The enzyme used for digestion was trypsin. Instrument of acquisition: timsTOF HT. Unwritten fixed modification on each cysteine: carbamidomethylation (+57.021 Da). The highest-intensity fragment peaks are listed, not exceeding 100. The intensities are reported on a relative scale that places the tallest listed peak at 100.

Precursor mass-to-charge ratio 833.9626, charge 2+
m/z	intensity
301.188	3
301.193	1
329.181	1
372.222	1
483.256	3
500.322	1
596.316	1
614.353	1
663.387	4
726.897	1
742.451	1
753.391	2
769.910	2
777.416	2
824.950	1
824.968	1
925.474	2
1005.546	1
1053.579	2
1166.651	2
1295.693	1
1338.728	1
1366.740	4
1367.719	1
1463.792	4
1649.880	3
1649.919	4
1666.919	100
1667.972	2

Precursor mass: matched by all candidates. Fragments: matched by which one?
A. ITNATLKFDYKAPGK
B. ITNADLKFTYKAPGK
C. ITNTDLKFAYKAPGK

It's A: ITNATLKFDYKAPGK. b and y ions that find a matching peak: 16 for A, 11 for B and 11 for C.

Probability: 0.99
Peak assignments: 301.19 y3, 329.18 b3, 372.22 y4, 483.26 b5-18, 500.32 y5, 614.35 b6, 663.39 y6, 726.90 y13^2, 742.45 b7, 777.42 y14^2, 824.95 precursor-18^2, 925.47 y8, 1053.58 y9, 1166.65 y10, 1295.69 b11, 1338.73 y12, 1366.74 b12, 1463.79 b13, 1666.92 precursor